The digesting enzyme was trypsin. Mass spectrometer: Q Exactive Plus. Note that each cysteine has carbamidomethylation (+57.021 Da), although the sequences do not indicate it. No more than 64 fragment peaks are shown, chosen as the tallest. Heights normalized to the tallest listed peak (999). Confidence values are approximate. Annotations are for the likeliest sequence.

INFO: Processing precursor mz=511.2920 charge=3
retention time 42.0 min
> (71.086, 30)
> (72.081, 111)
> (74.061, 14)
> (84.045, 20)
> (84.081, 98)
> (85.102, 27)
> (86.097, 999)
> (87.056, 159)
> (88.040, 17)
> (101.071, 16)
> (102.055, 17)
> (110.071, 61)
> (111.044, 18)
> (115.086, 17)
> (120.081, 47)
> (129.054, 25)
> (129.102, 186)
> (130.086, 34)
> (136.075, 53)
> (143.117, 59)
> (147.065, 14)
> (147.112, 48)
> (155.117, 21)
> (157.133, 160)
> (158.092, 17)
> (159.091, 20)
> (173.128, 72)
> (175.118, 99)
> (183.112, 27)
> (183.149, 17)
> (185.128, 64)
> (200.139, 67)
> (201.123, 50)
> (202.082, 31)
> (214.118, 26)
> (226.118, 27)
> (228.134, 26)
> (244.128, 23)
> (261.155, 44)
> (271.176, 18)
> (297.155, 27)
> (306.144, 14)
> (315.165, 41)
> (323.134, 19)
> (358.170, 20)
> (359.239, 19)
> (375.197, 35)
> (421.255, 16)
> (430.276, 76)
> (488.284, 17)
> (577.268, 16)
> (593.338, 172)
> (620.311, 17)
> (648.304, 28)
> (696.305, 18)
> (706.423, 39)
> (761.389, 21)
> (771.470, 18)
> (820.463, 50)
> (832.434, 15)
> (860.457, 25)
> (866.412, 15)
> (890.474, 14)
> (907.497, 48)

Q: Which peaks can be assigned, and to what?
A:
* 147.112 = y1
* 74.061 = y1^2
* 261.155 = y2
* 375.197 = y3
* 488.284 = y4
* 771.470 = y7
* 185.128 = b2
* 761.389 = b8
* 832.434 = b9
* 129.102 = y1-H2O
* 130.086 = y1-NH3
* 244.128 = y2-NH3
* 358.170 = y3-NH3
* 157.133 = a2
* 200.139 = IN-CO internal
* 228.134 = IN internal
* 421.255 = HALV internal
* 72.081 = immonium V
* 84.081 = immonium K-NH3
* 86.097 = immonium L/I
* 87.056 = immonium N
* 88.040 = immonium D
* 110.071 = immonium H

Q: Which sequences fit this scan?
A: LADGGPLHALVINNK
ID confidence: 99%
Could also be: none in contention

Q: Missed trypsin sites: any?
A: The peptide contains none.

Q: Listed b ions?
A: b2, b8 and b9.

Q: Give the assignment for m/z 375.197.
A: For m/z 375.197, the assignment is y3: the last 3 residues (NNK), charge 1+.

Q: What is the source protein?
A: Uncharacterized protein (PHATRDRAFT_12762, B7G0P4), residues 14 to 28.